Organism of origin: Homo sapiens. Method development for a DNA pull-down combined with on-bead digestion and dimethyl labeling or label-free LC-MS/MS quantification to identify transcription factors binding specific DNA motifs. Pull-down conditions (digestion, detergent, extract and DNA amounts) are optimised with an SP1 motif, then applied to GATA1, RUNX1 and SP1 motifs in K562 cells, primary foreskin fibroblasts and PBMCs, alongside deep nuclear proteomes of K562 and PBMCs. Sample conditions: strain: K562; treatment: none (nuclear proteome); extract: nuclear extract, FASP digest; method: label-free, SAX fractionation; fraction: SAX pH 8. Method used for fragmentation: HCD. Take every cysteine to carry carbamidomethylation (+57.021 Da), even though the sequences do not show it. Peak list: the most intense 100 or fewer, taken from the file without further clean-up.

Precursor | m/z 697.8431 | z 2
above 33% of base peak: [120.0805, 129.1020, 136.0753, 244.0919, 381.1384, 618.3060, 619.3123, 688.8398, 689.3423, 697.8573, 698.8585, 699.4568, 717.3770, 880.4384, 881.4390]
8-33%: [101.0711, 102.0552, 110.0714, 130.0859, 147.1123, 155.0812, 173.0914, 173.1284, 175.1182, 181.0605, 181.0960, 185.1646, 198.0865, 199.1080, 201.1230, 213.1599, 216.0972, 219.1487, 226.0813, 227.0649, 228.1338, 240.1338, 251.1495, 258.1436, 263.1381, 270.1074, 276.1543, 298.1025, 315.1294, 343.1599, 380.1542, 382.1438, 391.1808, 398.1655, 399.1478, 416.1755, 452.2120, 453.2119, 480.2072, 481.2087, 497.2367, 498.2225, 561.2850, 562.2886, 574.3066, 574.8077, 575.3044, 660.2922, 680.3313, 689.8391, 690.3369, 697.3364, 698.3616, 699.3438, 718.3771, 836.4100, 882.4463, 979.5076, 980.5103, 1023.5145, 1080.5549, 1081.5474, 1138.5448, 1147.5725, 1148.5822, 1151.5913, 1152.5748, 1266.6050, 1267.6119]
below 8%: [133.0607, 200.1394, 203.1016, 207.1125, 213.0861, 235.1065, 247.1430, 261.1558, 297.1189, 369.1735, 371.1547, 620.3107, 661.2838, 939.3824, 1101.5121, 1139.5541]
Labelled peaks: 147.11: y1 +K; 276.15: y2 +E; 391.18: y3 +D; 561.29: y5 +GL; 618.31: y6 +G; 717.38: y7 +V; 880.44: y8 +Y; 979.51: y9 +V; 1080.55: y10 +T; 1151.59: y11 +A; 1266.61: y12 +D; 244.09: b2 +QD; 315.13: b3 +A; 416.18: b4 +T; 129.10: y1-H2O; 130.09: y1-NH3; 258.14: y2-H2O; 226.08: b2-H2O; 227.06: b2-NH3; 297.12: b3-H2O; 298.10: b3-NH3; 398.17: b4-H2O; 399.15: b4-NH3; 497.24: b5-H2O; 498.22: b5-NH3; 660.29: b6-H2O; 661.28: b6-NH3; 1101.51: b11-H2O; 101.07: a1; 216.10: a2; 688.84: parent-H2O²⁺; 155.08: int AT-H2O; 173.09: int AT; 173.13: int TV-CO; 201.12: int TV; 228.13: int GGL; 263.14: int VY; 343.16: int GGLD; 102.06: E immonium; 136.08: Y immonium; 562.29: y5 13C; 619.31: y6 13C; 620.31: y6 13C2; 689.34: parent-H2O²⁺ 13C; 689.84: parent-H2O²⁺ 13C2; 690.34: parent-H2O²⁺ 13C3; 718.38: y7 13C; 881.44: y8 13C; 882.45: y8 13C2; 980.51: y9 13C; 1267.61: y12 13C
Sequence: QDATVYVGGLDEK - 99%
PTMs: none; Theoretical neutral mass: 1393.6725 Da; Explained intensity: 60%; Bonds covered: 11 of 12; Stretches of unproven order: G9-L10